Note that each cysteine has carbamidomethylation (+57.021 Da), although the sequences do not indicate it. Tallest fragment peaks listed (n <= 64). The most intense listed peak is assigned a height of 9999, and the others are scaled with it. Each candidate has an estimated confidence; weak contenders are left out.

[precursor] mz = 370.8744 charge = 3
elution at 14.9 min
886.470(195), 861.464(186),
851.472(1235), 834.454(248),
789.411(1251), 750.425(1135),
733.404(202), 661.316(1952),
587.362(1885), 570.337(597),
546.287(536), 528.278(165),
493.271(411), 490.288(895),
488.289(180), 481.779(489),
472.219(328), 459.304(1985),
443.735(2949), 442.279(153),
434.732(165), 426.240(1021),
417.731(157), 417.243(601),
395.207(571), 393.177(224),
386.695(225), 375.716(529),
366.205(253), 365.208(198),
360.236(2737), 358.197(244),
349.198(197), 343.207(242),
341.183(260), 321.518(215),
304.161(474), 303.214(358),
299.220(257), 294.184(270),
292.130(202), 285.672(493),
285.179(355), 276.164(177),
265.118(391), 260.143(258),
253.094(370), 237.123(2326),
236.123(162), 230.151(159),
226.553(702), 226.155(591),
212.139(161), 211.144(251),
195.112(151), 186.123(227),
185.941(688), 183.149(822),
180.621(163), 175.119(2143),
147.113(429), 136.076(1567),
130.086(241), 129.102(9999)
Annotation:
  136.076 Y immonium
  175.119 y1
  180.621 y3++
  260.143 b2
  285.672 y5-NH3++
  294.184 y5++
  303.214 y2
  343.207 y3-NH3
  360.236 y3
  375.716 y6++
  393.177 int TYQ
  417.731 y7-NH3++
  426.240 y7++
  442.279 y4-NH3
  459.304 y4
  481.779 y8-NH3++
  490.288 y8++
  570.337 y5-NH3
  587.362 y5
  733.404 y6-NH3
  750.425 y6
  834.454 y7-NH3
  851.472 y7
Peptide: MKTYQVGKR [99%]
Molecular formula: C48H83N15O13S
Monoisotopic mass: 1109.6015 Da
Precursor error: -0.2 ppm
Share of listed intensity explained: 39%
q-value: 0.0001
Organism: Fervidobacterium pennivorans

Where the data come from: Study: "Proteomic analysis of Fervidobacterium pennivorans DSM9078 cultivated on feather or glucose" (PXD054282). Material from Fervidobacterium pennivorans DSM 9078 was analysed. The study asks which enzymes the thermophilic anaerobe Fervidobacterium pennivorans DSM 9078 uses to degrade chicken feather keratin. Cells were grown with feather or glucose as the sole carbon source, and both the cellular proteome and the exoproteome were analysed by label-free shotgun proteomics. Conditions of this sample: strain: DSM 9078; genome: CP003260. Proteolysis: trypsin. Instrument used: Orbitrap Exploris 480.